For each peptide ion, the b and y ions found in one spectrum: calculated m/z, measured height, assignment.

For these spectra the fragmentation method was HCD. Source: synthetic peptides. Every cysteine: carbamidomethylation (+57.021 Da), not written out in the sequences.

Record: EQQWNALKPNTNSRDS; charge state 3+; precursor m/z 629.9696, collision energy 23
106.050:1 "y1"
258.108:15 "b2"
340.154:3 "y6²⁺"
386.167:8 "b3"
445.702:34 "y8²⁺"
464.210:2 "y4"
509.749:50 "y9²⁺"
566.291:35 "y10²⁺"
578.253:4 "y5"
601.810:59 "y11²⁺"
658.831:100 "y12²⁺"
679.301:3 "y6"
751.871:94 "y13²⁺"
757.326:2 "b6"
793.344:3 "y7"
815.900:61 "y14²⁺"
870.410:4 "b7"
890.396:30 "y8"
1018.491:2 "y9"

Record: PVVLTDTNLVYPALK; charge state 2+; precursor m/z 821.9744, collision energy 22
147.113:11 "y1"
197.128:58 "b2"
260.197:8 "y2"
296.197:84 "b3"
331.234:3 "y3"
409.281:47 "b4"
428.287:100 "y4"
510.329:19 "b5"
591.350:54 "y5"
625.356:17 "b6"
690.419:18 "y6"
723.914:14 "y13²⁺"
726.403:8 "b7"
803.503:6 "y7"
840.446:6 "b8"
917.545:11 "y8"
953.530:13 "b9"
1018.593:18 "y9"
1052.599:26 "b10"
1133.620:23 "y10"
1215.662:25 "b11"
1234.668:44 "y11"
1347.752:31 "y12"
1446.820:24 "y13"

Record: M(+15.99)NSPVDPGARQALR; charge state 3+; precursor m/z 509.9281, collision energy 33
175.119:3 "y1"
262.086:9 "b2"
288.203:1 "y2"
322.204:1 "y5²⁺"
349.118:5 "b3"
357.722:1 "y6²⁺"
359.240:1 "y3"
386.233:1 "y7²⁺"
434.759:100 "y8²⁺"
487.299:1 "y4"
492.273:2 "y9²⁺"
541.807:2 "y10²⁺"
545.239:1 "b5"
590.333:20 "y11²⁺"
633.849:8 "y12²⁺"
660.266:1 "b6"
690.871:2 "y13²⁺"
868.511:1 "y8"

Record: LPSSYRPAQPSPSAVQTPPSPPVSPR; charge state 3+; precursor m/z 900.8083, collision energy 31
175.119:9 "y1"
211.144:55 "b2"
272.172:7 "y2"
326.692:13 "y6²⁺"
359.204:4 "y3"
418.735:6 "y8²⁺"
467.261:65 "y9²⁺"
517.785:4 "y10²⁺"
555.325:7 "y5"
592.807:13 "b11²⁺"
652.378:16 "y6"
684.849:5 "b13²⁺"
704.373:6 "b6"
720.367:9 "b14²⁺"
739.410:7 "y7"
769.902:7 "b15²⁺"
836.462:30 "y8"
933.515:100 "y9"
1000.521:19 "b9"
1034.563:27 "y10"
1162.621:16 "y11"
1184.606:18 "b11"
1261.690:4 "y12"
1439.728:5 "b14"
1516.812:5 "y15"
1538.796:6 "b15"
1767.902:5 "b17"

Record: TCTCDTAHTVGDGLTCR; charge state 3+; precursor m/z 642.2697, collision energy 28
175.119:2 "y1"
262.086:34 "b2"
335.150:1 "y2"
363.133:3 "b3"
436.197:5 "y3"
474.171:3 "b8²⁺"
523.164:1 "b4"
524.695:4 "b9²⁺"
558.267:7 "y10²⁺"
574.229:1 "b10²⁺"
593.785:2 "y11²⁺"
606.303:17 "y5"
638.191:1 "b5"
644.309:7 "y12²⁺"
660.253:1 "b12²⁺"
701.823:12 "y13²⁺"
721.330:5 "y6"
778.351:26 "y7"
781.838:30 "y14²⁺"
832.362:100 "y15²⁺"
877.420:12 "y8"
912.377:8 "y16²⁺"
947.335:1 "b8"
978.467:12 "y9"
1115.526:6 "y10"
1186.563:2 "y11"
1402.638:1 "y13"